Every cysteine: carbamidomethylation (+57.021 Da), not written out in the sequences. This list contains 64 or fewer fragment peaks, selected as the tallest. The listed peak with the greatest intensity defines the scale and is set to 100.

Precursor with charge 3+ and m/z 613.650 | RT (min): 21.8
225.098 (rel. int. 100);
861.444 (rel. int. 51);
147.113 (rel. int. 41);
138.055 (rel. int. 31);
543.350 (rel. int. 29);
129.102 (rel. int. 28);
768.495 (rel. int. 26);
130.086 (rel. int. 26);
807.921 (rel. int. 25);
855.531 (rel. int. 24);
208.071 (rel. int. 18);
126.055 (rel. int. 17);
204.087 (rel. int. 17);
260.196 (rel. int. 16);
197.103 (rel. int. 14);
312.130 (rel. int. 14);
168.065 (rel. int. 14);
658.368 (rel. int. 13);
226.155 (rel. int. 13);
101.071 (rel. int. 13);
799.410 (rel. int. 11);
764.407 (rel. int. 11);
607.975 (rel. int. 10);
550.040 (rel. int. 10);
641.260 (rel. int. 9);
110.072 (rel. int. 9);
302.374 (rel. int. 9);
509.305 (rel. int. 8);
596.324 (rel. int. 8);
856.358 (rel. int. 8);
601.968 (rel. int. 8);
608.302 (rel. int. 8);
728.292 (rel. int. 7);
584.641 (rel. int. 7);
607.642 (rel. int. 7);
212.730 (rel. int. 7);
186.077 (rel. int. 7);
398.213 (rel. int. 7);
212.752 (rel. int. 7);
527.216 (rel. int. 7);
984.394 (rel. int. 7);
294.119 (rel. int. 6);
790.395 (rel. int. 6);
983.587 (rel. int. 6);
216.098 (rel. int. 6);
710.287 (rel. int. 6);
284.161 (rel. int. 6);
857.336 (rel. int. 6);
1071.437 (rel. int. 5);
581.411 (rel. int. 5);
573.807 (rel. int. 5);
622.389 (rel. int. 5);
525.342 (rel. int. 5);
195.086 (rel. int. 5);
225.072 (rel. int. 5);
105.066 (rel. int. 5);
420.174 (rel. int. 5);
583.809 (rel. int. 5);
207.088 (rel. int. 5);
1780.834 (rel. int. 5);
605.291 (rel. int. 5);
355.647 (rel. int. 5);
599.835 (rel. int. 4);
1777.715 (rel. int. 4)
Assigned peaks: b_2 225.098 | y_1 147.113 | y_5 543.350 | y_1-H2O 129.102 | y_7 768.495 | y_1-NH3 130.086 | y_15²⁺ 807.921 | y_8 855.531 | y_2 260.196 | a_2 197.103 | b_3 312.130 | int. PK 226.155 | immonium Q 101.071 | y_15-NH3²⁺ 799.410 | y_14²⁺ 764.407 | precursor-NH3³⁺ 607.975 | b_6 641.260 | immonium H 110.072 | int. PKPSV 509.305 | b_8 856.358 | precursor-NH3³⁺ iso1 608.302 | b_7 728.292 | y_16³⁺ 584.641 | precursor-H2O³⁺ 607.642 | b_5 527.216 | b_9 984.394 | b_3-H2O 294.119 | y_9 983.587 | int. SQ 216.098 | b_7-H2O 710.287 | int. PSV 284.161 | b_10 1071.437 | int. PKPSVI 622.389 | y_5-H2O 525.342 | b_8-NH3²⁺ 420.174 | b_2-H2O 207.088 | b_7-H2O²⁺ 355.647 | y_11²⁺ 599.835
Candidate peptides: {"SHSSQNSQQSPKPSVIK": 0.99}
Mods: none
Bonds covered: 12 of 16
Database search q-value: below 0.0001
Residues the ladder does not order: S4-Q5, P11-K12, P13-V15

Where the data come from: The study covers Mus musculus and Rattus norvegicus. The sample: material: brain membrane fraction; treatment: none (input membranes); method: Q Exactive HF-X, HCD top25. Proteins were subjected to digestion with trypsin. Fragment ions were generated by HCD.